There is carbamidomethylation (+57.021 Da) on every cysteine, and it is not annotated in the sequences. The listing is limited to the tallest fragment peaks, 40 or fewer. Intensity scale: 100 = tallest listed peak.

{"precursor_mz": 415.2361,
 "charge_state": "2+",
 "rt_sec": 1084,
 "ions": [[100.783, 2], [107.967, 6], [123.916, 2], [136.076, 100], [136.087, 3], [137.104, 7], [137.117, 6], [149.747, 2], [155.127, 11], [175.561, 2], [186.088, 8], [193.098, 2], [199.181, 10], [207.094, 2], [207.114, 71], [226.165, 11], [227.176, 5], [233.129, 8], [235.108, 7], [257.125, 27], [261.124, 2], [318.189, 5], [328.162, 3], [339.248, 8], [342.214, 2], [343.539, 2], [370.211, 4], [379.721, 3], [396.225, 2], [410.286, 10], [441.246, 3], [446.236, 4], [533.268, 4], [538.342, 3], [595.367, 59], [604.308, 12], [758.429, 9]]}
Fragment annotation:
136.076,Y immonium
207.114,a2
595.367,y6
257.125,int GQA
604.308,b6
226.165,y2
155.127,y1
410.286,y4
758.429,y7
186.088,int GQ
339.248,y3
235.108,b2
137.117,y1-H2O
370.211,int GQAL
538.342,y5
379.721,y7²⁺
Match: AYGQALAK[Label:13C(6)15N(2)], probability 99%
Modified residues: a heavy SILAC label on K8
Molecular formula: C31[13C]6H60N8[15N]2O11
Error: -1.0 ppm
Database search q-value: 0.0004
Taxon: Homo sapiens
Residues whose order the peaks leave open: none

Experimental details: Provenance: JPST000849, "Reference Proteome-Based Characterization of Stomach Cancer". This sample is of Homo sapiens origin. Recorded for this sample: strain: SNU-5; material: cells; health: stomach cancer; fraction: fraction 7. Digested with trypsin. Spectra from Q Exactive, fragmentation method HCD.